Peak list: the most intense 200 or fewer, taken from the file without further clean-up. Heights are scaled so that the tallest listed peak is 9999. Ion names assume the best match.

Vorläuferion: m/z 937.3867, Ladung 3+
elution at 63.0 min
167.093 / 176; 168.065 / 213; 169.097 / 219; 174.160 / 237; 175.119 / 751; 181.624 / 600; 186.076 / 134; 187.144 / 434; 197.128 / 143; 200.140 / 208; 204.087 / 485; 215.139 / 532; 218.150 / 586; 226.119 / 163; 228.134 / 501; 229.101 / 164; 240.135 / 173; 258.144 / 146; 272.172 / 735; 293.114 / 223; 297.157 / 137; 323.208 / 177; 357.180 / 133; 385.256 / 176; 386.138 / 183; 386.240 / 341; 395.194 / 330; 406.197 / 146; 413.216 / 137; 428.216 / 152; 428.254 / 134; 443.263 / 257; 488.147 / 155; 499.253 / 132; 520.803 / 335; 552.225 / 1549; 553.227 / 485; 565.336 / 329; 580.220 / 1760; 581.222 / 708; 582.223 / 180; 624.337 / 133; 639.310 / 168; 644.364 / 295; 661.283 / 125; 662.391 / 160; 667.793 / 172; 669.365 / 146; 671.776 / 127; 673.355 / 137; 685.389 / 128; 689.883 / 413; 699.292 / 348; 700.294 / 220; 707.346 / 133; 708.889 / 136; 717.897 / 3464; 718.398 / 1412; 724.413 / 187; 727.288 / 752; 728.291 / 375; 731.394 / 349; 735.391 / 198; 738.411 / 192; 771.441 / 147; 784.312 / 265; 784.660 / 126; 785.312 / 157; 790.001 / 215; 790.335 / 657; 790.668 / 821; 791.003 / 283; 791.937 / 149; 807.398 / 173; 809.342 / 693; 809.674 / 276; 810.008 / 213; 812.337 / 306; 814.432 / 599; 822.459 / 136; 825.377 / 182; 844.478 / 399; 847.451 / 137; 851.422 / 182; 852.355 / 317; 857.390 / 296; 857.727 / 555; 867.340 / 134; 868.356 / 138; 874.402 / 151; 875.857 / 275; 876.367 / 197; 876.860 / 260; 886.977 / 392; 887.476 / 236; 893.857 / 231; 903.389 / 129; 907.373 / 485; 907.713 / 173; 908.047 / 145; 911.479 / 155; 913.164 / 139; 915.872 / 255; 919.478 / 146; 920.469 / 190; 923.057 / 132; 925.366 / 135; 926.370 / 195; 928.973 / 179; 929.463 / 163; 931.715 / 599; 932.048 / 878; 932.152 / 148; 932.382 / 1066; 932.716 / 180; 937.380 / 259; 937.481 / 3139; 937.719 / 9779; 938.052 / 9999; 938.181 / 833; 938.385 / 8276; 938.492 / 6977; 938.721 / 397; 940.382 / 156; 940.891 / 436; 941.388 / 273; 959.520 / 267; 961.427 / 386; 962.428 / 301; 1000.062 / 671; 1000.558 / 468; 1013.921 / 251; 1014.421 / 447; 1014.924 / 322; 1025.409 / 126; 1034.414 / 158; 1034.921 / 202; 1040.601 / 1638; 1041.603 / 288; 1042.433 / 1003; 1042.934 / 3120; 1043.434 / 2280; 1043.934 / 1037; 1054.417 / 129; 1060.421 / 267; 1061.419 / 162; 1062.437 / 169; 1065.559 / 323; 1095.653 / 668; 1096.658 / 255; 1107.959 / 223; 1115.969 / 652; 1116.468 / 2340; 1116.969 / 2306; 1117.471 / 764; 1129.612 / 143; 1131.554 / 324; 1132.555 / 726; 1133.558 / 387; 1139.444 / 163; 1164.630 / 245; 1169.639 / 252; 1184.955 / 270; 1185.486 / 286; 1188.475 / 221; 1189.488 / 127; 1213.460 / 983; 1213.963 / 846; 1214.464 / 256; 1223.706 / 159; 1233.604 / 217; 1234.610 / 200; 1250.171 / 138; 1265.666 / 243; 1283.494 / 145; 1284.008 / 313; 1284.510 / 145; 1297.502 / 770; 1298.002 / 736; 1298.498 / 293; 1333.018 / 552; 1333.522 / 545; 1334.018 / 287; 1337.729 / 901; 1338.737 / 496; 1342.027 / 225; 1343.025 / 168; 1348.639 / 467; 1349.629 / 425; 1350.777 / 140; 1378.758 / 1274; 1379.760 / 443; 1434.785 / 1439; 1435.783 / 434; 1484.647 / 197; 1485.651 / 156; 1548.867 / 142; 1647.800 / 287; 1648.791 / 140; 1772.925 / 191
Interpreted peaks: y2 +AK (218.150), y4 +PA (386.240), y5 +G (443.263), y9 (961.427), y12++ +GC(cam)R (667.793), y16++ (940.382), y17++ +F (1013.921), y18++ +G (1042.433), y19++ +F (1115.969), b3 +C(pyrocam)LE (386.138), b5 +GH (580.220), b6 +F (727.288), b7 +G (784.312), b9 +FE (1060.421), b10 +Q (1188.475), b15++ (925.366), y2-H2O (200.140), a2 (229.101), a5 (552.225), a6 (699.292), parent-NH3+++ (931.715), parent+++ (937.380), a5 isotope (553.227), b5 isotope (581.222), b5 2nd isotope (582.223), a6 isotope (700.294), b6 isotope (728.291), b7 isotope (785.312), parent-NH3+++ isotope (932.048), parent-NH3+++ 2nd isotope (932.382), parent-NH3+++ 3rd isotope (932.716), y9 isotope (962.428), y17++ isotope (1014.421), y17++ 2nd isotope (1014.924), b9 isotope (1061.419), b10 isotope (1189.488)
Putative IDs:
1. C(pyrocam)LEGHFGFEQC(cam)QGC(cam)RPC(cam)TC(cam)GPAAK: 40%
Measured neutral mass: 2809.138 Da

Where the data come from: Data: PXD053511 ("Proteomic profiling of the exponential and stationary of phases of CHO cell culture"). The biological material was derived from Cricetulus griseus. Recorded for this sample: strain: CHO-K1GS (non-antibody producing); material: cell pellet; medium: CD FortiCHO with 4 mM L-glutamine; treatment: cycloheximide before harvest; dose: 100 µg/ml for 5 min; time: 96 h (exponential phase). The digesting enzyme was trypsin. MS instrument: Orbitrap Eclipse | fragmentation: HCD.